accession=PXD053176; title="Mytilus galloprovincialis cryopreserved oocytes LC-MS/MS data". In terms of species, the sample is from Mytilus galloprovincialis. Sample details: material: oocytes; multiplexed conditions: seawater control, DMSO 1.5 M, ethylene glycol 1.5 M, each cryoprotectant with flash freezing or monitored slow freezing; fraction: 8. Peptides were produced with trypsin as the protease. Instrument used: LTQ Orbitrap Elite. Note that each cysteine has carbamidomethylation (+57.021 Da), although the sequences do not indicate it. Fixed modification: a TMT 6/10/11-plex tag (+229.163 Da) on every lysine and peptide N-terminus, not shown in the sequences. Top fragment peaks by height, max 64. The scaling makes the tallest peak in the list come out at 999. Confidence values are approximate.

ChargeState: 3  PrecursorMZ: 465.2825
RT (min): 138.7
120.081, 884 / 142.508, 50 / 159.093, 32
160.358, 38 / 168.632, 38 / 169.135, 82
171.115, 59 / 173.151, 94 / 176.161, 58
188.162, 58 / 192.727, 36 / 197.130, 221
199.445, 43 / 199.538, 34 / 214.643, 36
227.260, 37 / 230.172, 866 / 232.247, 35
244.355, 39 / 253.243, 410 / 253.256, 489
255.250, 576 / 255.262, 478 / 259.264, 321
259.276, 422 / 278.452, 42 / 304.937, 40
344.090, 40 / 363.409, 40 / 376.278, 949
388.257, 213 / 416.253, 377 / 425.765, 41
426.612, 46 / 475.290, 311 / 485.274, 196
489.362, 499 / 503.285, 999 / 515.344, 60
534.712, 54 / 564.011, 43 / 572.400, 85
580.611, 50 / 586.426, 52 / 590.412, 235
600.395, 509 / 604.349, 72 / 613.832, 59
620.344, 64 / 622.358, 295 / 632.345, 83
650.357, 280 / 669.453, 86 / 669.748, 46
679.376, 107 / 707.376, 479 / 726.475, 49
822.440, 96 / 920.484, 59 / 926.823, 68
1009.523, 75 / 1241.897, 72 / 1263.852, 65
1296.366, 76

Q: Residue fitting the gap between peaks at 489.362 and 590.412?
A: A difference of 101.050 is observed; it matches threonine (T), residue mass 101.048.

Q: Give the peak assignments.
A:
- b2, 503.285
- y1, 376.278
- F immonium, 120.081
- tag ion, 230.172
- y2, 489.362
- b4, 707.376
- b1, 416.253
- a2, 475.290
- a3, 622.358
- b3, 650.357
- y3, 590.412
- a1, 388.257
- b2-H2O, 485.274
- y4-H2O, 669.453
- y3-H2O, 572.400
- b3-H2O, 632.345
- y5-H2O, 726.475
- W immonium, 159.093

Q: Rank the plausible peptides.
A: WSFGPTLK [confident, 99%]

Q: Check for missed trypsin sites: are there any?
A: Missed cleavages: none.